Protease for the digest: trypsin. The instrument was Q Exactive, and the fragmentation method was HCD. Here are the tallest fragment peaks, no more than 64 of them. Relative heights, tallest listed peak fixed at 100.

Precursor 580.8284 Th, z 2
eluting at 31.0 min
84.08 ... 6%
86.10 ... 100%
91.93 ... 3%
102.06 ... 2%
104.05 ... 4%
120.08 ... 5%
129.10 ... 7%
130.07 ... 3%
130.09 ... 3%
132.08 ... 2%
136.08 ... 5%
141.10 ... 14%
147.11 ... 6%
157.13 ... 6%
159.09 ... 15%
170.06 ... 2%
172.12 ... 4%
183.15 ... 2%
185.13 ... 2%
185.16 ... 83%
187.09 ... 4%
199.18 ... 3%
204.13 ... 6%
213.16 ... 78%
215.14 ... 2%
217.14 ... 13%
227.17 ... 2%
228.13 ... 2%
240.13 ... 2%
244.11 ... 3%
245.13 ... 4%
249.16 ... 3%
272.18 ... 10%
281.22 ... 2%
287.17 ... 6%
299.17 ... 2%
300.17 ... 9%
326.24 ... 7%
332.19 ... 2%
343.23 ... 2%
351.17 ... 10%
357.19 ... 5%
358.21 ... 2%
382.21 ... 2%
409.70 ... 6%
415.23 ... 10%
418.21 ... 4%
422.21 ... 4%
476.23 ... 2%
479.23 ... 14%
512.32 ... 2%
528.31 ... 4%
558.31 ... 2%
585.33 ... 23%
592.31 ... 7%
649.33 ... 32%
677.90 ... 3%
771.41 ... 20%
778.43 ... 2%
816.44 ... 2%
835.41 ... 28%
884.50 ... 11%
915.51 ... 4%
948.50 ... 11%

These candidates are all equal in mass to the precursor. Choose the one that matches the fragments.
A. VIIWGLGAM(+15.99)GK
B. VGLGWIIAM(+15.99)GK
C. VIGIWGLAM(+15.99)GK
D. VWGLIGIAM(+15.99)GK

VIIWGLGAM(+15.99)GK, listed as A.

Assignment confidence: 99%
Ions assigned:
- imm K-NH3, 84.08
- imm L/I, 86.10
- imm M, 104.05
- y1-H2O, 129.10
- y1-NH3, 130.09
- y1, 147.11
- imm W, 159.09
- a2, 185.16
- int(II-CO), 199.18
- y2, 204.13
- b2, 213.16
- int(II), 227.17
- int(GLG), 228.13
- int(WG), 244.11
- int(IW-CO), 272.18
- y3-CH4SO, 287.17
- int(GLGA), 299.17
- int(IW), 300.17
- b3, 326.24
- y3, 351.17
- int(IWG), 357.19
- y4-CH4SO, 358.21
- y8-NH3++, 409.70
- y5-CH4SO, 415.23
- y8++, 418.21
- y4, 422.21
- y5, 479.23
- b4, 512.32
- y6-CH4SO, 528.31
- y7-CH4SO, 585.33
- y6, 592.31
- y7, 649.33
- y8-CH4SO, 771.41
- y8, 835.41
- y9-CH4SO, 884.50
- y9, 948.50